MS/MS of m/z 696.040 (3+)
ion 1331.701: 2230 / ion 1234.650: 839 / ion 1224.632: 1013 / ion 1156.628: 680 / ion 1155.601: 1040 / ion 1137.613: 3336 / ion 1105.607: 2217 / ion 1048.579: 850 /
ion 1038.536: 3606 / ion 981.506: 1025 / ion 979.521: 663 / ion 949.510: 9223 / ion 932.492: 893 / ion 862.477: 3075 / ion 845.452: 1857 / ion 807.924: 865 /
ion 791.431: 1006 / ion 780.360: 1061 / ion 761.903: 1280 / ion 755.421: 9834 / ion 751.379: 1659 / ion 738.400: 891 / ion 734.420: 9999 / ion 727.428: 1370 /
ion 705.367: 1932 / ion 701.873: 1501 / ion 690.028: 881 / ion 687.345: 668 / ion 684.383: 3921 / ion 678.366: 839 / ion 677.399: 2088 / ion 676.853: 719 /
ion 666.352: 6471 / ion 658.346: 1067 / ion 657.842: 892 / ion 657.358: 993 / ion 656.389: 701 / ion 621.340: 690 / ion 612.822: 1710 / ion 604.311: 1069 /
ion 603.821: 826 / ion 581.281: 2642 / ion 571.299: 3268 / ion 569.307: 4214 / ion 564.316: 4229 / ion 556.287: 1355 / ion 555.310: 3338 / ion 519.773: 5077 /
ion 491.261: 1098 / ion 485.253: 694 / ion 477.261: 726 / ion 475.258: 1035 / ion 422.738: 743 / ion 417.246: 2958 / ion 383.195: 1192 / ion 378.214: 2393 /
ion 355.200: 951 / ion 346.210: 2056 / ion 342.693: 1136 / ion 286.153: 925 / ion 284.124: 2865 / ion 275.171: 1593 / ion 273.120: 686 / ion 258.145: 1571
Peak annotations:
* 258.145 = y(2)-NH3+
* 273.120 = int SQG
* 275.171 = y(2)+
* 284.124 = int PEG
* 286.153 = b(5)++
* 342.693 = b(6)++
* 346.210 = y(3)+
* 378.214 = b(7)++
* 383.195 = int PEGV
* 417.246 = y(4)+
* 475.258 = y(9)++
* 485.253 = int AYHI
* 491.261 = b(9)++
* 519.773 = b(10)++
* 564.316 = y(5)+
* 569.307 = b(11)++
* 571.299 = b(5)+
* 603.821 = b(12)-H2O++
* 604.311 = b(12)-NH3++
* 612.822 = b(12)++
* 656.389 = a(6)+
* 657.842 = y(13)-NH3++
* 658.346 = y(13)-NH3++ 13C
* 666.352 = y(13)++
* 676.853 = b(13)++
* 677.399 = y(6)+
* 684.383 = b(6)+
* 690.028 = precursor-H2O+++
* 701.873 = y(14)++
* 705.367 = b(14)++
* 727.428 = a(7)+
* 734.420 = y(7)+
* 738.400 = b(7)-NH3+
* 755.421 = b(7)+
* 761.903 = b(15)++
* 845.452 = y(8)-NH3+
* 862.477 = y(8)+
* 932.492 = y(9)-NH3+
* 949.510 = y(9)+
* 979.521 = y(19)++
* 981.506 = b(9)+
* 1038.536 = b(10)+
* 1048.579 = y(10)+
* 1105.607 = y(11)+
* 1137.613 = b(11)+
* 1224.632 = b(12)+
* 1234.650 = y(12)+
* 1331.701 = y(13)+
Candidate: KAAYHIAPEGVSQGLFAAQK (0.99)
Chemical formula: C95H148N26O27; Matched intensity: 86%; Bond coverage: 15 of 19; Protein match: Vitamin B12-dependent ribonucleotide reductase (MXAN_2925, Q1D887); Residues: 510-529; Taxon: Myxococcus xanthus; Measured neutral mass: 2085.098 Da; Order taken from the database: A2-H5, Q19-K20

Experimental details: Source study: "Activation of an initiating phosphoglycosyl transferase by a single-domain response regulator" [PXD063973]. This one is from Myxococcus xanthus DK 1622. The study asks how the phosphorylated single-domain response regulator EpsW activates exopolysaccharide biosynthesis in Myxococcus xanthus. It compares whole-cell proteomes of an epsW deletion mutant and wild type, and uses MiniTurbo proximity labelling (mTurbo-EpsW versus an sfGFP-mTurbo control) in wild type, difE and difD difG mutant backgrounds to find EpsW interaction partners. The sample: strain: DK1622 background; material: cells. Proteins were subjected to digestion with trypsin. Precursors were fragmented using HCD; instrument: Orbitrap Exploris 480.